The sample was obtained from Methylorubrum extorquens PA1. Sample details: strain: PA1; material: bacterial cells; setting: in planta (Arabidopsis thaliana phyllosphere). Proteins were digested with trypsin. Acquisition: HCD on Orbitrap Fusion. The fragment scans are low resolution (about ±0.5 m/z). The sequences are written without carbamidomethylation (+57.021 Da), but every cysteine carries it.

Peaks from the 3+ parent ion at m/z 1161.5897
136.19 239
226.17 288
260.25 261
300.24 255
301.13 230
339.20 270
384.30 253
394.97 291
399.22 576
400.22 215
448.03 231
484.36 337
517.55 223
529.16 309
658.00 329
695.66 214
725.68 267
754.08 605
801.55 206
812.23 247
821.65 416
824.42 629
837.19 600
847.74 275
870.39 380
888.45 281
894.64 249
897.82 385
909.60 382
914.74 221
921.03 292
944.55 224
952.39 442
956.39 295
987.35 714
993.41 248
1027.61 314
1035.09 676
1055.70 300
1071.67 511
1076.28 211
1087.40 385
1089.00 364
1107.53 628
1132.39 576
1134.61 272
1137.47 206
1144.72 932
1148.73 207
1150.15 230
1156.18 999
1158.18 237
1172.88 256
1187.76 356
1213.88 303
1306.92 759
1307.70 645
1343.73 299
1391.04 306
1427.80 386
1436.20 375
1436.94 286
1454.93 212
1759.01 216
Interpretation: LGEVLTGEAGIEPGIHALMVYNANPVSNSTETAK (90%)
Formula: C151H244N40O52S
Monoisotopic mass: 3481.7399 Da
Precursor mass error: +2.1 ppm
Share of listed intensity explained: 20%
Bonds covered: 9 of 33
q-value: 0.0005
Ion assignments: y4 (448.03); y8 (837.19); y10++ (517.55); y25++ (1306.92); y28++ (1436.20); b3 (300.24); b4 (399.22); b9 (870.39); b15 (1436.94); b21++ (1076.28); y22-H2O++ (1148.73); imm(Y) (136.19); b4 iso1 (400.22)